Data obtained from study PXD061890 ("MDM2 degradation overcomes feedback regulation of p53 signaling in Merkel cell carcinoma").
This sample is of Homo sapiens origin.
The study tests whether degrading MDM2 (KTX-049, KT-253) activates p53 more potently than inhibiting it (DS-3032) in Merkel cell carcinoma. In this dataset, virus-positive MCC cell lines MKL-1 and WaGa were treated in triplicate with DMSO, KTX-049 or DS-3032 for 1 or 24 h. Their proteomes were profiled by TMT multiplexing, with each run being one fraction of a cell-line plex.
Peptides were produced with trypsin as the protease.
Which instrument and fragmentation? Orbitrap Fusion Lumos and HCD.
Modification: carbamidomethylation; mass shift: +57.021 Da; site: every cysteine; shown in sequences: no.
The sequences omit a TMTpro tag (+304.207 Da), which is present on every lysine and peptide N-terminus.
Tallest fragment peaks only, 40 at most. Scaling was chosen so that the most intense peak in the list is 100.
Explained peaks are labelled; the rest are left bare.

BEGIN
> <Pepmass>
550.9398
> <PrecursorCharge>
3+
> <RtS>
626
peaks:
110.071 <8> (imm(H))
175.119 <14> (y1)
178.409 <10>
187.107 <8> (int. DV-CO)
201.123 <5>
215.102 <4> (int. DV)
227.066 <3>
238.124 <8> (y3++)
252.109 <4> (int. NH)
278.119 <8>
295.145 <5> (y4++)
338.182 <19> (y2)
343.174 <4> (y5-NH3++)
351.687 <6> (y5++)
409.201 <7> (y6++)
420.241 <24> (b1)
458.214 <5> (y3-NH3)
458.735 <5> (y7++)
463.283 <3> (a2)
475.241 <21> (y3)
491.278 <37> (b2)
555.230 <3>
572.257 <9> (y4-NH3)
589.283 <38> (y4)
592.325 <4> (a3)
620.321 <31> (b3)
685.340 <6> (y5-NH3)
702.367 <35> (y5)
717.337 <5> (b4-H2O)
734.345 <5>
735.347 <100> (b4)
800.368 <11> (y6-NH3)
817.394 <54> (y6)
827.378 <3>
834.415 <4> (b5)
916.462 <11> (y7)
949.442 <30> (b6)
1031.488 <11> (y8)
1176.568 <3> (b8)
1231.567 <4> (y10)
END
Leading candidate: DAEDVDLNHYR
Probability correct: 99%
Chemical formula: C64[13C]7H108N18[15N]2O25
Mass error: +0.3 ppm
Bond coverage: 10 of 10
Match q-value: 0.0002
From protein: Protein phosphatase 1 regulatory subunit 7 (PPP1R7, Q15435)
Position in protein: 77-87
Taxon: Homo sapiens
Measured neutral mass: 1649.798 Da
Stretches of unproven order: none